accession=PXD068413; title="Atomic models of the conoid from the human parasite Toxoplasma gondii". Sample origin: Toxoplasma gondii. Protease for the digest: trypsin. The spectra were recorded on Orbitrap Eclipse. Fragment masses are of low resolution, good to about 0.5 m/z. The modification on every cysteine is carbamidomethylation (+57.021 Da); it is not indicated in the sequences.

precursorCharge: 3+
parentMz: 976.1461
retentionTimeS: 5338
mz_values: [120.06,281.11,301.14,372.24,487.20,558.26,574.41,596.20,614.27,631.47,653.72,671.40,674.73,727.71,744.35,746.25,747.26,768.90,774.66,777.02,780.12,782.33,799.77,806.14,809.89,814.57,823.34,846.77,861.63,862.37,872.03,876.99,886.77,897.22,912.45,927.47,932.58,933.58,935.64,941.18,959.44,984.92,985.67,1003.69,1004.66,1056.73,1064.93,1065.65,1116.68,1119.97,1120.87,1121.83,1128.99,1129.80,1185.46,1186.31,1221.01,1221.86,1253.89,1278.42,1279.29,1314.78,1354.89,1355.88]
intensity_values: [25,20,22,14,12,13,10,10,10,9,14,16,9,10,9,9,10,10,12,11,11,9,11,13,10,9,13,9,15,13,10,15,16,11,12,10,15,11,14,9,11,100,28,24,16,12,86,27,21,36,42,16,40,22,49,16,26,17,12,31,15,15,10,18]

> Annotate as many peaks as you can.
y_6 (574.41); y_8 (774.66); y_9 (861.63); y_10 (932.58); y_11 (1003.69); y_12 (1116.68); y_13 (1253.89); y_14 (1354.89); y_15++ (727.71); y_16++ (777.02); y_20++ (984.92); y_21++ (1064.93); y_22++ (1128.99); y_23++ (1185.46); y_24++ (1221.01); y_25++ (1278.42); b_3 (301.14); b_4 (372.24); b_5 (487.20); b_6 (558.26); b_7 (671.40); b_9 (959.44); b_8-NH3 (782.33); b_17-H2O++ (897.22); y_10 iso1 (933.58); y_11 iso1 (1004.66)

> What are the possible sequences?
#1 DGQADALQCPTCGVVTHLAASTVATLGGR (confidence 99%)

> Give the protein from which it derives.
B-box zinc finger domain-containing protein (TGME49_299190, A0A125YX97), residues 163 to 191.

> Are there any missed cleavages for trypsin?
No missed sites.

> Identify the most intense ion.
Peak m/z 984.92 -> y_20++: the last 20 residues (PTCGVVTHLAASTVATLGGR), charge 2+.